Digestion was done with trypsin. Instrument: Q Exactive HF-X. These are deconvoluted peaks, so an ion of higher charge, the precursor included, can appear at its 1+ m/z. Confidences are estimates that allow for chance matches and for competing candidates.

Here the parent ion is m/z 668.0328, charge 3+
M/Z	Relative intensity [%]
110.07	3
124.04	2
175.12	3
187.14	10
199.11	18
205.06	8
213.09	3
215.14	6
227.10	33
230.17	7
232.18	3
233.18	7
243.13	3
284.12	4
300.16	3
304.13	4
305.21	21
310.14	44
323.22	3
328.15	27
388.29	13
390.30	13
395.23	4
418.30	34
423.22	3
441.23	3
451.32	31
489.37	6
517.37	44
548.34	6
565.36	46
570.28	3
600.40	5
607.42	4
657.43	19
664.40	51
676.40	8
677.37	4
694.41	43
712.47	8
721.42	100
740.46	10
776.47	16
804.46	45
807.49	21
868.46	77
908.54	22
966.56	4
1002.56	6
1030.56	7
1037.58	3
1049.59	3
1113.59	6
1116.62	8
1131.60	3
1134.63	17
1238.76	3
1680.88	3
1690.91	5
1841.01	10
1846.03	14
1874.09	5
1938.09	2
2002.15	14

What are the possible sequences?
[+304.2071]-IVM[+15.9949]GM[+15.9949]PETLENK[+304.2071] - 0.99

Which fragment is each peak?
721.42 [b_4+], 868.46 [b_5+], 664.40 [b_3+], 565.36 [y_2+], 804.46 [b_5-CH4SO+], 310.14 [int(PET-H2O)], 517.37 [b_2+], 694.41 [y_3+], 418.30 [b_1+], 227.10 [int(PE)], 451.32 [y_1+], 328.15 [int(PET)], 908.54 [y_5+], 305.21 [whole tag], 807.49 [y_4+], 657.43 [b_4-CH4SO+], 199.11 [int(PE-CO)], 1134.63 [y_7+], 390.30 [a_1+], 187.14 [int(TL-CO)], 676.40 [y_3-H2O+], 205.06 [int(M[+15.9949]G)], 1116.62 [y_7-H2O+], 1030.56 [b_7-CH4SO+], 215.14 [int(TL)], 489.37 [a_2+], 548.34 [y_2-NH3+], 600.40 [b_3-CH4SO+], 677.37 [y_3-NH3+], 304.13 [int(VM[+15.9949]G)], 243.13 [int(LE)], 1131.60 [b_8-CH4SO+], 570.28 [int(PETLE)], 441.23 [int(PETL)], 1037.58 [y_6+]